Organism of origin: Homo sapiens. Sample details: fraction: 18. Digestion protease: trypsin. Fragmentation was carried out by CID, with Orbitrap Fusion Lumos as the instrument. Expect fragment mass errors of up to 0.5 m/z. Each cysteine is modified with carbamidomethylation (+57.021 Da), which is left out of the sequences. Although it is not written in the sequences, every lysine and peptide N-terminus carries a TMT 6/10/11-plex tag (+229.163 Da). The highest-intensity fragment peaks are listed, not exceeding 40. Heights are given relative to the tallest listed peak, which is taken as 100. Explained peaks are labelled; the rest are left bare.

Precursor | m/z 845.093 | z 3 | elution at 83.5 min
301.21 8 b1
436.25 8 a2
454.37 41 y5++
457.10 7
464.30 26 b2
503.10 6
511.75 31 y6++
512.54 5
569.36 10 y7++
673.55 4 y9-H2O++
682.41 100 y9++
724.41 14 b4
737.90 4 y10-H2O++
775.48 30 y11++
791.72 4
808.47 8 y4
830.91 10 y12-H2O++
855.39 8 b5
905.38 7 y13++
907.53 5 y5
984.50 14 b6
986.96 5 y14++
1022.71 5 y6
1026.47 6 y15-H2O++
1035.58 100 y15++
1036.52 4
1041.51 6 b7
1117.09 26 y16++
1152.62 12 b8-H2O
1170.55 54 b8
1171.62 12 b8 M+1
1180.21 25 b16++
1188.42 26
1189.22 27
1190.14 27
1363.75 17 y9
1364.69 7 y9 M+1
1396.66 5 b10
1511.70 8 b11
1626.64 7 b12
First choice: AYPYMEGEPEDDVYLKR
Conf.: almost certain
Alternatives: none found
Modified residues: only the fixed ones
Explained intensity: 85%
Protein: Large ribosomal subunit protein uL1m (MRPL1, Q9BYD6)
Protein positions: 74-90
Taxon: Homo sapiens
Stretches of unproven order: P9-E10, Y14-K16